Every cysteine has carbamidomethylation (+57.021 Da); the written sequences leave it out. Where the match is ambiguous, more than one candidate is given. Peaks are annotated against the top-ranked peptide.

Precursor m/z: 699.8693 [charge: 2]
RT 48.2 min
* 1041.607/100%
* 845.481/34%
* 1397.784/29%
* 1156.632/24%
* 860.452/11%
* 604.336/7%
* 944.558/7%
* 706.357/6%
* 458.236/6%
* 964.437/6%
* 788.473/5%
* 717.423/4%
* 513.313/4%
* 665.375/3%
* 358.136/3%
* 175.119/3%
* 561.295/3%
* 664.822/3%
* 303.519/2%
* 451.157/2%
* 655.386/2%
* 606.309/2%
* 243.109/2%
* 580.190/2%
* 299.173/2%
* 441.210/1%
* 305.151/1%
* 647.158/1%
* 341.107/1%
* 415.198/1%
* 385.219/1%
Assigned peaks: 175.12 y1+, 243.11 b2+, 341.11 b3-NH3+, 358.14 b3+, 604.34 y6+, 717.42 y7+, 788.47 y8+, 845.48 y9+, 944.56 y10+, 1041.61 y11+, 1156.63 y12+
Match: NQDPVGALSSALAR (confidence 99%)
Precursor error: -1.6 ppm
Organism: Chlamydomonas reinhardtii
Neutral mass: 1397.724 Da

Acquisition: The sample is from Chlamydomonas reinhardtii. Sample details: material: cells, membrane-enriched pellet; treatment: control (UV-B blocked); time: 16 h; medium: High Salt Medium. The digest was prepared with trypsin. Instrument for these spectra: Q Exactive HF.